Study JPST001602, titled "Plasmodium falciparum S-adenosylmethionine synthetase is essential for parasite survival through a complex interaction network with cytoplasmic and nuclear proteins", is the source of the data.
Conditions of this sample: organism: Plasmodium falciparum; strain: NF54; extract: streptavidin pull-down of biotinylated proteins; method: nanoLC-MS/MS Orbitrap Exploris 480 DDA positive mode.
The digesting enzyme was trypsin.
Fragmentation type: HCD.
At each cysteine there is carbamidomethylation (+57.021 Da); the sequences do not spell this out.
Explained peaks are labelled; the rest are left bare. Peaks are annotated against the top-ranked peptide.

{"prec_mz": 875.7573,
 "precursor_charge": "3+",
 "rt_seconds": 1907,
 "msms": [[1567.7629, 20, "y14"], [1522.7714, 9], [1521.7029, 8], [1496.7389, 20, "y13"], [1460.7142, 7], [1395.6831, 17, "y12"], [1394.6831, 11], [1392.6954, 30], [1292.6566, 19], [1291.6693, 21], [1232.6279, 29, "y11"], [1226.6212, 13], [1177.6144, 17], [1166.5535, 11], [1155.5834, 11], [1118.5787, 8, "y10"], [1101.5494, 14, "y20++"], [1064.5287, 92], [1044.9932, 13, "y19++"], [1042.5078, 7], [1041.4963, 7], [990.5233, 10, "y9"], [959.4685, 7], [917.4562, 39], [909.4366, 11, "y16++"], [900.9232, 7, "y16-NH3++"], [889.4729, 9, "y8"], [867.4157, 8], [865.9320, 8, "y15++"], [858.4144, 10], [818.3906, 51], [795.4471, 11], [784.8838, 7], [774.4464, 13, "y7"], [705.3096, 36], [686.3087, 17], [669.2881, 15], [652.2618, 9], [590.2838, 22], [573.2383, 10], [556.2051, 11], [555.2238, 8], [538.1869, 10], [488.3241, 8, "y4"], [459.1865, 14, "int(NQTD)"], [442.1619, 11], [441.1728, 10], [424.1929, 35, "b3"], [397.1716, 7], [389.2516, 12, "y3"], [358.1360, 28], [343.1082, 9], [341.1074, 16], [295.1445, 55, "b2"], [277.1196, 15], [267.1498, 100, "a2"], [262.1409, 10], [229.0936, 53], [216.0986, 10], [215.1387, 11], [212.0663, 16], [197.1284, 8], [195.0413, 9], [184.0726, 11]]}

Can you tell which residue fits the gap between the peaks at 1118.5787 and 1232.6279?
A residue mass of 114.0429, that of asparagine (N), matches the observed gap of 114.0492.

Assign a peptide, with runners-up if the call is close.
FFEIGDVSYATYNQTDTNAVNKK
Certainty: 0.99
Alternatives: none

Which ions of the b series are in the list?
b2 and b3.

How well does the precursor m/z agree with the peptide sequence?
The theoretical value, m/z 875.7538, yields a relative error of +4.0 ppm.

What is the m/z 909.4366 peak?
m/z 909.4366, ion y16++, the last 16 residues (SYATYNQTDTNAVNKK), charge 2+.